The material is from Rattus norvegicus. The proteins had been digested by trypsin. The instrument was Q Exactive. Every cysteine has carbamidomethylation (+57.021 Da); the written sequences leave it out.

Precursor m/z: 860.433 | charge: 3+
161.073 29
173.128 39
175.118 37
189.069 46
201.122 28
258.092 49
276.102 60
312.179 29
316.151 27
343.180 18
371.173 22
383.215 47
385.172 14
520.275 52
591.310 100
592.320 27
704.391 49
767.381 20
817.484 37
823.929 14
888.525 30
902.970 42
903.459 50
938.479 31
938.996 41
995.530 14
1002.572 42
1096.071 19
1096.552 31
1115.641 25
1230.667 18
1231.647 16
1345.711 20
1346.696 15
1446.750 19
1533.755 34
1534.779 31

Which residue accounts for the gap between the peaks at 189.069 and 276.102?
The two peaks differ by 87.033; this matches serine (S), residue mass 87.032.

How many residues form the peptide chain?
25 residues long.

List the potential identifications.
GMSISDLAGTLSTDDLNALIAHAHR
Confidence: almost certain

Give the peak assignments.
161.073,a(2)
173.128,internal SI-CO
175.118,y(1)
189.069,b(2)
201.122,internal SI
258.092,b(3)-H2O
276.102,b(3)
312.179,y(2)
316.151,internal ISD
371.173,b(4)-H2O
383.215,y(3)
520.275,y(4)
591.310,y(5)
704.391,y(6)
767.381,y(14)^2
817.484,y(7)
823.929,y(15)^2
888.525,y(8)
902.970,y(17)^2
938.479,y(18)^2
1002.572,y(9)
1096.071,y(21)^2
1115.641,y(10)
1230.667,y(11)
1345.711,y(12)
1446.750,y(13)
1533.755,y(14)

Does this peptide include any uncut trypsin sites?
None present.